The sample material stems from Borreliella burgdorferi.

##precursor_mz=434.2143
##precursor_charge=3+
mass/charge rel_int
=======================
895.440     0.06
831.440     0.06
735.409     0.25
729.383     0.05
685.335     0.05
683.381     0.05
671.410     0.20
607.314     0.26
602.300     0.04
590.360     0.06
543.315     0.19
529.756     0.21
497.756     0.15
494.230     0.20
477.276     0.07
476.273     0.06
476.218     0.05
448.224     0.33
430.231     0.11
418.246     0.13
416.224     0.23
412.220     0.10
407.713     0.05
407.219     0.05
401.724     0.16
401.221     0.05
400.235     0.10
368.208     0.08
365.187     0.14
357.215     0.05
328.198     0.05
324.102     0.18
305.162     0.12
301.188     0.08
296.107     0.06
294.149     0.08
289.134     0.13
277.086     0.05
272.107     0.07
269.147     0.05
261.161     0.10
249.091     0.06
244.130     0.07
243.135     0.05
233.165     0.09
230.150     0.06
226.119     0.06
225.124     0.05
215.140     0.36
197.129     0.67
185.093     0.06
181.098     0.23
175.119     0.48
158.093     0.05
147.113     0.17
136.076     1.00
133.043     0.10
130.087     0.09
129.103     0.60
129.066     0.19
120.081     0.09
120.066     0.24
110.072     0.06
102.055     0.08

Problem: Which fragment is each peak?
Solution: 136.08 -> immonium Y, 129.10 -> y1-H2O, 215.14 -> a2, 448.22 -> y7++, 607.31 -> y5, 735.41 -> y6, 416.22 -> y7-CH4SO++, 529.76 -> y8++, 671.41 -> y6-CH4SO, 494.23 -> y4, 543.32 -> y5-CH4SO, 147.11 -> y1, 497.76 -> y8-CH4SO++, 365.19 -> y3, 430.23 -> y4-CH4SO, 133.04 -> immonium C(cam), 130.09 -> y1-NH3, 102.06 -> a1, 294.15 -> y2, 368.21 -> y6++, 301.19 -> y3-CH4SO, 895.44 -> y7, 831.44 -> y7-CH4SO, 230.15 -> y2-CH4SO, 476.22 -> y4-H2O, 243.14 -> b2, 225.12 -> b2-H2O

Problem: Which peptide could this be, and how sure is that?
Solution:
1) EIYC(cam)KIEAM(ox)K	high, 99%

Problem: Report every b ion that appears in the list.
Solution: b2.